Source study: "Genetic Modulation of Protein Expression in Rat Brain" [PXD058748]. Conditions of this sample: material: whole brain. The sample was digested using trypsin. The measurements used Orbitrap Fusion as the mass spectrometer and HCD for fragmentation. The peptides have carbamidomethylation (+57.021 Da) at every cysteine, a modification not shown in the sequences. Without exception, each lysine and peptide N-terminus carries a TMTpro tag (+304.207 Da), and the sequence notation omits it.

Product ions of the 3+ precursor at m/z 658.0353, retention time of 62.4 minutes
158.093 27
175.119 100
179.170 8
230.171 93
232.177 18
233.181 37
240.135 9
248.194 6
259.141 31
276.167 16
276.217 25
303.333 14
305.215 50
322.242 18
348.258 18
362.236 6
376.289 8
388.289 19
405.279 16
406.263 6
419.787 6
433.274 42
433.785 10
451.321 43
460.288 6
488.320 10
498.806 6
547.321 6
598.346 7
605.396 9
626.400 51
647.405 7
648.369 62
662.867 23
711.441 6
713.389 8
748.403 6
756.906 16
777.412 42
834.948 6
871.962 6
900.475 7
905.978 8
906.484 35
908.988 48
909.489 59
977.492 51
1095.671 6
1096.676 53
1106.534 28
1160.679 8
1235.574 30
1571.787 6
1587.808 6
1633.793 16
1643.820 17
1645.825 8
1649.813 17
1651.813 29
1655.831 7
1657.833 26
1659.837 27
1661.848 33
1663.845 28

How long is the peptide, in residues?
It contains 12 residues.

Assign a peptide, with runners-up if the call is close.
KEEAEETSALTR, 0.99

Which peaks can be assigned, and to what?
y1 175.119, y2 276.167, y4 460.288, y5 547.321, y6 648.369, y7 777.412, y9 977.492, y10 1106.534, y11 1235.574, b2(2+) 433.785, b5(2+) 598.346, b6(2+) 662.867, b7(2+) 713.389, b8(2+) 756.906, y1-17 158.093, y2-17 259.141, whole tag 305.215

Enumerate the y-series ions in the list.
y1, y2, y4, y5, y6, y7, y9, y10 and y11.